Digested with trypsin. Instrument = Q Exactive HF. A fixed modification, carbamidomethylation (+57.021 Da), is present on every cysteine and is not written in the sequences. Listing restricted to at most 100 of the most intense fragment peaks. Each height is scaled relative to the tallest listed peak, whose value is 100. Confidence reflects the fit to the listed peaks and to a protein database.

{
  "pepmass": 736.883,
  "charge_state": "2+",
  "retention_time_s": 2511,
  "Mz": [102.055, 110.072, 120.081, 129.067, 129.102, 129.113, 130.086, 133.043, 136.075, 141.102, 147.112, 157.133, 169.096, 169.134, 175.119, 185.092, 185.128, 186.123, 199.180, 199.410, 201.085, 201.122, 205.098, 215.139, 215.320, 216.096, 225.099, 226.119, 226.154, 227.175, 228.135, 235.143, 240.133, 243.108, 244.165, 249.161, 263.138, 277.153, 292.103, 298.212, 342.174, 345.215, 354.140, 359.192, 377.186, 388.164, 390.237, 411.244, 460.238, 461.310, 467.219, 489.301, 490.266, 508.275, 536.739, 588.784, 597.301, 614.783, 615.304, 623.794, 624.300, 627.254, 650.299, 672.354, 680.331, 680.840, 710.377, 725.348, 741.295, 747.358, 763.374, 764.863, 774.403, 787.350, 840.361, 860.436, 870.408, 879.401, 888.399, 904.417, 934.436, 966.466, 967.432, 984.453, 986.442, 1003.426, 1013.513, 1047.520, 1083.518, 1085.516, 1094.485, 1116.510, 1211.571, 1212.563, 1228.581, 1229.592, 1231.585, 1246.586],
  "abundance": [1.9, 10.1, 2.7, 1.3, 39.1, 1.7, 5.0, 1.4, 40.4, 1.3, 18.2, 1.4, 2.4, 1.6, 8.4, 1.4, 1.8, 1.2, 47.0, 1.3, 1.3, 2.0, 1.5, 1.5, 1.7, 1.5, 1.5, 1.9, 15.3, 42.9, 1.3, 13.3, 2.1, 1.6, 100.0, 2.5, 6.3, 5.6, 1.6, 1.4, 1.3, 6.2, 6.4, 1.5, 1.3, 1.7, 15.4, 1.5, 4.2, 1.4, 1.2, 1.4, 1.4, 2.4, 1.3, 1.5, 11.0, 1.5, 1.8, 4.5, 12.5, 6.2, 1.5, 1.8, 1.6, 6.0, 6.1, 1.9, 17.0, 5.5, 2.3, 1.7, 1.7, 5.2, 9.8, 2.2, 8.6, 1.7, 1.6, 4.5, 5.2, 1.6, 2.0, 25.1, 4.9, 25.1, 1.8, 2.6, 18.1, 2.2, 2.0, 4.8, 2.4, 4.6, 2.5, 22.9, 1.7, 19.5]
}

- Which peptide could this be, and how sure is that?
  ILYVNCIHTDPK 99%

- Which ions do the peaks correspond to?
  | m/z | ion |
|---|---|
| 110.072 | immonium H |
| 129.102 | y1-H2O |
| 130.086 | y1-NH3 |
| 133.043 | immonium C(cam) |
| 136.075 | immonium Y |
| 147.112 | y1 |
| 199.180 | a2 |
| 226.154 | y2-H2O |
| 227.175 | b2 |
| 235.143 | YV-CO internal |
| 244.165 | y2 |
| 249.161 | LY-CO internal |
| 263.138 | YV internal |
| 277.153 | LY internal |
| 354.140 | HTD internal |
| 359.192 | y3 |
| 388.164 | NCI internal |
| 390.237 | b3 |
| 460.238 | y4 |
| 461.310 | a4 |
| 467.219 | IHTD internal |
| 489.301 | b4 |
| 490.266 | LYVN internal |
| 597.301 | y5 |
| 614.783 | y10-H2O(2+) |
| 615.304 | b10(2+) |
| 623.794 | y10(2+) |
| 680.331 | y11(2+) |
| 710.377 | y6 |
| 763.374 | b6 |
| 870.408 | y7 |
| 967.432 | y8-NH3 |
| 984.453 | y8 |
| 1013.513 | b8 |
| 1083.518 | y9 |
| 1211.571 | b10-H2O |
| 1212.563 | b10-NH3 |
| 1228.581 | y10-H2O |
| 1229.592 | b10 |
| 1246.586 | y10 |

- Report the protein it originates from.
  Methanethiol oxidase (A0A7M7ISD1), residues 31 to 42; the same sequence is also encoded elsewhere (other genes: 6).

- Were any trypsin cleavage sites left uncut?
  No.

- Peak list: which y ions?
  y1, y2, y3, y4, y5, y6, y7, y8, y9, y10 and y11.